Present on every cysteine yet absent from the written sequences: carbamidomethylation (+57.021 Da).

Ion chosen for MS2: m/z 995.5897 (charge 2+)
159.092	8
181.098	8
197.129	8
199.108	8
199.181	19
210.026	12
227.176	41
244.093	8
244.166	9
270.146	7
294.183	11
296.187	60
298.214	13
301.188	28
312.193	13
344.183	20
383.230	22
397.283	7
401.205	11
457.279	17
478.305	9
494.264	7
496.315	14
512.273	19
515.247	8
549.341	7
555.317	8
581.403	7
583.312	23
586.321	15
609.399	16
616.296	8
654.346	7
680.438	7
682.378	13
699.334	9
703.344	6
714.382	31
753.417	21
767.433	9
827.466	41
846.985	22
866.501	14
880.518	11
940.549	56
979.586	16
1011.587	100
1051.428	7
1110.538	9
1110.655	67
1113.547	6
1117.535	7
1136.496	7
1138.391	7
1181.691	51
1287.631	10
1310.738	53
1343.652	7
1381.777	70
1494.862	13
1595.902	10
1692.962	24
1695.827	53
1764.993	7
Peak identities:
244.166 y2 +PK
301.188 y3 +G
457.279 y5 +GV
586.321 y6 +E
714.382 y7 +Q
827.466 y8 +L
940.549 y9 +L
1011.587 y10 +A
1110.655 y11 +V
1181.691 y12 +A
1310.738 y13 +E
1381.777 y14 +A
1494.862 y15 +L
1595.902 y16 +T
1692.962 y17 +P
846.985 y17++
227.176 b2 +IL
298.214 b3 +A
496.315 b5 +PT
609.399 b6 +L
680.438 b7 +A
880.518 b9 +EA
979.586 b10 +V
383.230 y4-NH3
478.305 b5-H2O
199.181 a2
581.403 a6
181.098 int. PT-H2O
199.108 int. PT
270.146 int. APT
294.183 int. PTL-H2O
312.193 int. PTL
397.283 int. VALL
512.273 int. PTLAE
583.312 int. PTLAEA
Call: ILAPTLAEAVALLQEGVGPK, probability 99%
PTMs: none
Elemental formula: C91H156N22O27
Share of listed intensity explained: 71%
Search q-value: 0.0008
Measured neutral mass: 1989.165 Da

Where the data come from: Proteolysis: trypsin. Data were collected with HCD fragmentation on Q Exactive.